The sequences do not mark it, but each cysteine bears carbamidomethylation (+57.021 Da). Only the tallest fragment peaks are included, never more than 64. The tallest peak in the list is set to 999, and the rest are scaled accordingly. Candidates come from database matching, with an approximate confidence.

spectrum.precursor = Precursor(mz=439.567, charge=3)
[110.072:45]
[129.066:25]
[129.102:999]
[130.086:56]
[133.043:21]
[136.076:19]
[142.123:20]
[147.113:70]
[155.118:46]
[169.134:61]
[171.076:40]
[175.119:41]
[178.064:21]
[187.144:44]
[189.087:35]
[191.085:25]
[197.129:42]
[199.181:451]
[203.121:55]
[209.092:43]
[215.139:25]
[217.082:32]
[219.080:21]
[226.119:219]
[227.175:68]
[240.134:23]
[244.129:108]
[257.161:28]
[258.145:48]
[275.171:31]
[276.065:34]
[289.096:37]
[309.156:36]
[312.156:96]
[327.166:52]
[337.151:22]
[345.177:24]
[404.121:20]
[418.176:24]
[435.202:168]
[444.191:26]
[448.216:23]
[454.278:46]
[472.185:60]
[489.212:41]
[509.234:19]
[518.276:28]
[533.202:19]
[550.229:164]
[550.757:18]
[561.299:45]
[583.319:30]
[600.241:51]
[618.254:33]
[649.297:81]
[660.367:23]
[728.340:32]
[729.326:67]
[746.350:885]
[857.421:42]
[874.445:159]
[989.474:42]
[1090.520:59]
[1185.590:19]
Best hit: LLTDKPVDCQK - 0.99
Mods: only the fixed ones
Calculated mass: 1315.6806 Da
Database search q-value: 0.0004
Identified fragments:
[110.072:45] unknown
[129.066:25] unknown
[129.102:999] y1-18
[130.086:56] y1-17
[133.043:21] immonium C(cam)
[136.076:19] unknown
[142.123:20] unknown
[147.113:70] y1
[155.118:46] unknown
[169.134:61] int(PV-28)
[171.076:40] unknown
[175.119:41] unknown
[178.064:21] unknown
[187.144:44] int(LT-28)
[189.087:35] int(TD-28)
[191.085:25] unknown
[197.129:42] int(PV)
[199.181:451] a2
[203.121:55] unknown
[209.092:43] unknown
[215.139:25] int(LT)
[217.082:32] int(TD)
[219.080:21] unknown
[226.119:219] unknown
[227.175:68] b2
[240.134:23] unknown
[244.129:108] int(DK)
[257.161:28] y2-18
[258.145:48] y2-17
[275.171:31] y2
[276.065:34] int(DC)
[289.096:37] int(CQ)
[309.156:36] unknown
[312.156:96] int(PVD)
[327.166:52] int(TDK-18)
[337.151:22] unknown
[345.177:24] int(TDK)
[404.121:20] int(DCQ)
[418.176:24] y3-17
[435.202:168] y3
[444.191:26] unknown
[448.216:23] unknown
[454.278:46] unknown
[472.185:60] int(PVDC)
[489.212:41] unknown
[509.234:19] unknown
[518.276:28] unknown
[533.202:19] y4-17
[550.229:164] y4
[550.757:18] unknown
[561.299:45] unknown
[583.319:30] unknown
[600.241:51] int(PVDCQ)
[618.254:33] unknown
[649.297:81] y5
[660.367:23] unknown
[728.340:32] y6-18
[729.326:67] y6-17
[746.350:885] y6
[857.421:42] y7-17
[874.445:159] y7
[989.474:42] y8
[1090.520:59] y9
[1185.590:19] y10-18

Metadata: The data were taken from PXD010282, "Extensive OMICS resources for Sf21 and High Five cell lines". The study covers Spodoptera frugiperda and Trichoplusia ni. The sample: strain: Sf21; material: cells; extract: tryptic peptides, high pH reversed-phase prefractionated; method: MaxQuant Andromeda peak list, HCD FTMS. Digestion was done with trypsin. These are deconvoluted peaks, so an ion of higher charge, the precursor included, can appear at its 1+ m/z.